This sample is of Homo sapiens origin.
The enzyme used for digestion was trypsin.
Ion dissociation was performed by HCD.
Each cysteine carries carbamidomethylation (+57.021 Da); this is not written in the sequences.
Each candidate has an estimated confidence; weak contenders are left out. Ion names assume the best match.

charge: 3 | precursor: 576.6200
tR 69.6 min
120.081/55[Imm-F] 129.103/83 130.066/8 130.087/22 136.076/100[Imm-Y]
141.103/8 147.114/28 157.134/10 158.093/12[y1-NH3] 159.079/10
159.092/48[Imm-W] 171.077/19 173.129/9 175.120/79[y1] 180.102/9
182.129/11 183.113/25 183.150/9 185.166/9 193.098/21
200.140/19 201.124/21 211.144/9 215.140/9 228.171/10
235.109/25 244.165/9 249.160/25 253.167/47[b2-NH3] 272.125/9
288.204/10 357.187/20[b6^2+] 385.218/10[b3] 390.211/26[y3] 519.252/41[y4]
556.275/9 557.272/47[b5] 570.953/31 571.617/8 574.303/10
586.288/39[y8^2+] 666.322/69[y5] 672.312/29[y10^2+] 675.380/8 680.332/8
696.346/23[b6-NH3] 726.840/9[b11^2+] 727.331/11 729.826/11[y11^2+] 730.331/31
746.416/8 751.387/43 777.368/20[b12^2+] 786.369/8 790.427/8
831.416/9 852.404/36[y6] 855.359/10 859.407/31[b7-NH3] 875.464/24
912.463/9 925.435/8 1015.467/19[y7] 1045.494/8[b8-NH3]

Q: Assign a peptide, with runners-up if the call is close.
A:
* LRDGDRYWFENTR - very likely

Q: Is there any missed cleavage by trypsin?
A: Cleavage was missed after R2 and R6, for a total of 2.

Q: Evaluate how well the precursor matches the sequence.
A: The theoretical value, m/z 576.6131, yields a relative error of +11.9 ppm.